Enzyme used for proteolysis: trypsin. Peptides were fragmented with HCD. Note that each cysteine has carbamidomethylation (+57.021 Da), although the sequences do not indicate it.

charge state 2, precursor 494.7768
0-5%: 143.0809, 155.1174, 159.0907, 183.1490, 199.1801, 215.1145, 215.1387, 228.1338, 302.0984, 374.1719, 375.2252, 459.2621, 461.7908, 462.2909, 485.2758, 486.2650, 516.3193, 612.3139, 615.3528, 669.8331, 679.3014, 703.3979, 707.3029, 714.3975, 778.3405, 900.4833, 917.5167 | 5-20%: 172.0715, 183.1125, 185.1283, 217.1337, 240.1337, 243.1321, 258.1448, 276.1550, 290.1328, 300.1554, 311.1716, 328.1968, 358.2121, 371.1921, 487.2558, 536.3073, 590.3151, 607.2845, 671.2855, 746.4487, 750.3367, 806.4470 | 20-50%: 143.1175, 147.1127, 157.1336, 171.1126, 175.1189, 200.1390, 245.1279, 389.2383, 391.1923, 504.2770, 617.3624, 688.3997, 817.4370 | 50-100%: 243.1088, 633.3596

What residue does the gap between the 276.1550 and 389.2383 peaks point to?
Delta = 113.0833; match: leucine or isoleucine (L/I) (residue mass 113.0841).

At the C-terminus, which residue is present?
K, that is, lysine.

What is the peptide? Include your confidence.
  AGNIPFLEK	confident, 99%

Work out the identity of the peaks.
147.1127 (y1) | 215.1145 (a3) | 243.1088 (b3) | 258.1448 (y2-H2O) | 276.1550 (y2) | 358.2121 (internal IPF) | 389.2383 (y3) | 459.2621 (y8(2+)) | 486.2650 (parent-NH3(2+)) | 487.2558 (internal PFLE) | 536.3073 (y4) | 615.3528 (y5-H2O) | 633.3596 (y5) | 746.4487 (y6) | 900.4833 (y8-NH3) | 917.5167 (y8)